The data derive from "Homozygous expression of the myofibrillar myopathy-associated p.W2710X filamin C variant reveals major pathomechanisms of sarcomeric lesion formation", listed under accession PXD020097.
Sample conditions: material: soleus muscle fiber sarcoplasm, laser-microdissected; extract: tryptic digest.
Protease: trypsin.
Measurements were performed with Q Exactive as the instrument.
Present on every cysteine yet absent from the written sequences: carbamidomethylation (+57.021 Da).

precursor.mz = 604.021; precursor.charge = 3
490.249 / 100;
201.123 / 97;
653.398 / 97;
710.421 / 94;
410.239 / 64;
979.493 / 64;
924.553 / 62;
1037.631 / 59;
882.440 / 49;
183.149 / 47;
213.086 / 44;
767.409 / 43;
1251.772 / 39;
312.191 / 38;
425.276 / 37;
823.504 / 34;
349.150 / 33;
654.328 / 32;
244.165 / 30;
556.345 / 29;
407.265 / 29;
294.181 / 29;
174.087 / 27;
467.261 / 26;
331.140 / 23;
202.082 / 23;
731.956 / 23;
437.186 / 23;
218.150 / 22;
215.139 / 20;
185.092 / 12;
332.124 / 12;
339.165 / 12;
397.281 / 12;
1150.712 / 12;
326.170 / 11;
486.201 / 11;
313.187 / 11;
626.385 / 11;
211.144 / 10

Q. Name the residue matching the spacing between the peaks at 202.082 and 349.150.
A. Difference 147.068, in line with phenylalanine (F) (residue mass 147.068).

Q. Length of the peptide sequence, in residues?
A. Residue count: 17.

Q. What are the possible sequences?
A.
1. NSFPITIITLGPPSKPK (99%)

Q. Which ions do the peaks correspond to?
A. 174.087 = a2 | 183.149 = internal PI-CO | 185.092 = internal PS | 202.082 = b2 | 211.144 = internal PI | 215.139 = internal IT | 244.165 = y2 | 294.181 = internal PIT-H2O | 312.191 = internal PIT | 313.187 = internal PSK | 331.140 = b3-H2O | 332.124 = b3-NH3 | 339.165 = internal GPPS | 349.150 = b3 | 410.239 = internal PPSK | 425.276 = internal PITI | 556.345 = y5 | 626.385 = y12 2+ | 653.398 = y6 | 710.421 = y7 | 823.504 = y8 | 924.553 = y9 | 1037.631 = y10 | 1150.712 = y11 | 1251.772 = y12
Another precursor seems to contribute: DLPDLCYLAK (2+), giving 218.150 = y2 | 326.170 = b3 | 654.328 = y5 | 767.409 = y6 | 882.440 = y7 | 979.493 = y8